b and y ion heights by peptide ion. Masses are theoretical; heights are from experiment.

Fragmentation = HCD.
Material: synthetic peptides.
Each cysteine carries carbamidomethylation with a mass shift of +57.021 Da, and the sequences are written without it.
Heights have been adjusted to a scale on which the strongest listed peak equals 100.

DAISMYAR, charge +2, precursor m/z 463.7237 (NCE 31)
mz 175.119 intens 31 [y(1)]
mz 187.071 intens 19 [b(2)]
mz 246.156 intens 5 [y(2)]
mz 300.155 intens 4 [b(3)]
mz 314.150 intens 1 [y(5)^2]
mz 387.187 intens 2 [b(4)]
mz 406.210 intens 1 [y(7)^2]
mz 409.219 intens 11 [y(3)]
mz 540.260 intens 14 [y(4)]
mz 627.292 intens 100 [y(5)]
mz 681.291 intens 1 [b(6)]
mz 740.376 intens 14 [y(6)]
mz 811.413 intens 2 [y(7)]

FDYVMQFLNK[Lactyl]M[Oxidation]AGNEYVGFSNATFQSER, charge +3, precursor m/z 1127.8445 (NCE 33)
mz 175.119 intens 27 [y(1)]
mz 263.103 intens 12 [b(2)]
mz 391.194 intens 14 [y(3)]
mz 426.166 intens 36 [b(3)]
mz 519.252 intens 13 [y(4)]
mz 525.234 intens 15 [b(4)]
mz 656.275 intens 7 [b(5)]
mz 666.321 intens 18 [y(5)]
mz 767.368 intens 19 [y(6)]
mz 784.333 intens 9 [b(6)]
mz 838.405 intens 11 [y(7)]
mz 952.448 intens 16 [y(8)]
mz 1039.480 intens 33 [y(9)]
mz 1186.549 intens 17 [y(10)]
mz 1243.570 intens 100 [y(11)]
mz 1342.639 intens 27 [y(12)]
mz 1505.680 intens 7 [b(11)]
mz 1505.702 intens 7 [y(13)]

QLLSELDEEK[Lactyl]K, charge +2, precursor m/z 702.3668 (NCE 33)
mz 147.113 intens 42 [y(1)]
mz 242.150 intens 51 [b(2)]
mz 347.229 intens 60 [y(2)]
mz 355.234 intens 23 [b(3)]
mz 476.271 intens 15 [y(3)]
mz 605.314 intens 27 [y(4)]
mz 720.341 intens 45 [y(5)]
mz 833.425 intens 60 [y(6)]
mz 962.468 intens 34 [y(7)]
mz 1049.500 intens 100 [y(8)]
mz 1162.584 intens 88 [y(9)]
mz 1275.668 intens 9 [y(10)]